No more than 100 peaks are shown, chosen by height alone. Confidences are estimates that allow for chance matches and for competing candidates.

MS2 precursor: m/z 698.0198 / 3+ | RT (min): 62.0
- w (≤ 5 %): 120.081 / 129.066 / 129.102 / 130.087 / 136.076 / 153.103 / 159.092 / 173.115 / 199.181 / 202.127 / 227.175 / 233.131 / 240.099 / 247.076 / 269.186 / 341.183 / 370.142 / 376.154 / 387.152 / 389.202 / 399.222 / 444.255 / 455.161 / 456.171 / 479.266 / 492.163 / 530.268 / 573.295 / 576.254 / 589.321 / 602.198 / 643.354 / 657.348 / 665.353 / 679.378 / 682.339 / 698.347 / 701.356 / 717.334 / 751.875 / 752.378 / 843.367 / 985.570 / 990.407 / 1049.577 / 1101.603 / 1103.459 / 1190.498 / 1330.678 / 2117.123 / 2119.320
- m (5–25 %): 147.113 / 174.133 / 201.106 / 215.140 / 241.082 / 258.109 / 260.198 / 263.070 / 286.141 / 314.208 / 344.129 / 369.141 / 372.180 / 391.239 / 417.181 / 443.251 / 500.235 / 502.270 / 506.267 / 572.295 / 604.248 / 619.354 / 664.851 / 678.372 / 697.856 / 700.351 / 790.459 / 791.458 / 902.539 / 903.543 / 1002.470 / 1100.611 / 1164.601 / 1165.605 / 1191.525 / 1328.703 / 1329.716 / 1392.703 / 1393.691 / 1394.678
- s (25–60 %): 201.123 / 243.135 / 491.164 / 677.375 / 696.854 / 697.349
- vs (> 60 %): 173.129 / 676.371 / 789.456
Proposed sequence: SILEEQPMDM(+15.99)LLGLDMLK (almost certain, 99%)
Molecular formula: C90H154N20O30S3
Precursor mass error: +3.5 ppm
Share of listed intensity explained: 77%
Cleavages seen: 15 of 17
Assigned peaks:
* 676.371 = y6
* 173.129 = a2
* 789.456 = y7
* 201.123 = b2
* 677.375 = y6+i
* 243.135 = internal LE
* 491.164 = internal PMDM(+15.99)
* 790.459 = y7+i
* 902.539 = y8
* 506.267 = y4
* 500.235 = internal LEEQ
* 700.351 = b6
* 344.129 = internal PMD
* 372.180 = internal LEE
* 286.141 = internal GLD
* 1164.601 = y10
* 1165.605 = y10+i
* 572.295 = b5
* 314.208 = b3
* 903.543 = y8+i
* 147.113 = y1
* 391.239 = y3
* 215.140 = internal LE-CO
* 263.070 = internal DM(+15.99)
* 260.198 = y2
* 1392.703 = y12
* 258.109 = internal EQ
* 369.141 = internal EEQ-H2O
* 791.458 = y7+2i
* 443.251 = b4
* 604.248 = internal PMDM(+15.99)L
* 1100.611 = y10-CH4SO
* 1328.703 = y12-CH4SO
* 1329.716 = y12-CH4SO+i
* 619.354 = y5
* 174.133 = a2+i
* 417.181 = internal GLDM
* 387.152 = internal EEQ
* 682.339 = b6-H2O
* 751.875 = y13-H2O²⁺
* 130.087 = y1-NH3
* 240.099 = internal EQ-H2O
* 701.356 = b6+i
* 1049.577 = y9
* 129.102 = y1-H2O
* 227.175 = internal IL
* 752.378 = y13-H2O²⁺+i
* 376.154 = internal DM(+15.99)L
* 202.127 = b2+i
* 399.222 = internal LGLD
* 492.163 = internal PMDM(+15.99)+i
* 573.295 = b5+i
* 370.142 = internal EEQ-H2O+i
* 199.181 = internal IL-CO
* 717.334 = internal PMDM(+15.99)LL
* 247.076 = internal MD
* 444.255 = b4+i

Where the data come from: Source species: Homo sapiens. The peptide ions were fragmented by HCD.